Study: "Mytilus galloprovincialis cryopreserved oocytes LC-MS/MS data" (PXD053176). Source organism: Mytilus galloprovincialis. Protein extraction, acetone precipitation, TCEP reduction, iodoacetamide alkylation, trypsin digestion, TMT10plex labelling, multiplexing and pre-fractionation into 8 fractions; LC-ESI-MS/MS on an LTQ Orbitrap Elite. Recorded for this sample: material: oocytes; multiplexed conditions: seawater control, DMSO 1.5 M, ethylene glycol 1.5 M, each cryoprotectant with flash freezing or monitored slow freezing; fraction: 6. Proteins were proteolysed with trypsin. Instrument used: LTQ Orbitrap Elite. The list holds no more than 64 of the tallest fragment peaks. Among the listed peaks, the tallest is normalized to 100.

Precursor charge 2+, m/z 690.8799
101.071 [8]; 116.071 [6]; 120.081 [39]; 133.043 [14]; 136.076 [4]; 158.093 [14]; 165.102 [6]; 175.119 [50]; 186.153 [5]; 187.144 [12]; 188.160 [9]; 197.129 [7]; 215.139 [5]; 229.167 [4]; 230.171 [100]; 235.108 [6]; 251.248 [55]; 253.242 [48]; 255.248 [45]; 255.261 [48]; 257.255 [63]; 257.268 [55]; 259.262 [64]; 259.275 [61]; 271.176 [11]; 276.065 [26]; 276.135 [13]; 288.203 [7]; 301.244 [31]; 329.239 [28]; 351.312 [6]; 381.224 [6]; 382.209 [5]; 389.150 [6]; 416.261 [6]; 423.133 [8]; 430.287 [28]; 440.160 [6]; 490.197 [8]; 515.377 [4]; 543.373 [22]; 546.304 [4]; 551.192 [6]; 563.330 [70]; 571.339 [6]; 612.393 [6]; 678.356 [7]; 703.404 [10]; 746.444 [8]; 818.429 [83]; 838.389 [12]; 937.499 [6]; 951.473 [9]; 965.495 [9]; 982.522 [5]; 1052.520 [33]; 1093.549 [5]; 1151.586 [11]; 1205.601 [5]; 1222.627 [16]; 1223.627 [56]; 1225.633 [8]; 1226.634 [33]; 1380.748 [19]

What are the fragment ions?
175.119: y1
288.203: y2
416.261: y3
563.330: y4
678.356: y5
838.389: y6
951.473: y7
1052.520: y8
329.239: b1
430.287: b2
543.373: b3
703.404: b4
818.429: b5
965.495: b6
1093.549: b7
158.093: y1-NH3
271.176: y2-NH3
546.304: y4-NH3
301.244: a1
515.377: a3
937.499: a6
1380.748: parent
389.150: int(LC[Carbamidomethyl]D)
423.133: int(C[Carbamidomethyl]DF)
490.197: int(TLC[Carbamidomethyl]D)
551.192: int(C[Carbamidomethyl]DFQ)
101.071: imm. Q
120.081: imm. F
133.043: imm. C(cam)
230.171: whole tag

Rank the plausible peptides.
[TMT6plex]-VTLC[Carbamidomethyl]DFQIR
ID confidence: 99%

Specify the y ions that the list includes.
y1, y2, y3, y4, y5, y6, y7 and y8.

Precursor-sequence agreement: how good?
Calculated m/z: 690.8790; error: +1.3 ppm.

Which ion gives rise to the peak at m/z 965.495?
For m/z 965.495, the assignment is b6: the first 6 residues (VTLCDF), charge 1+.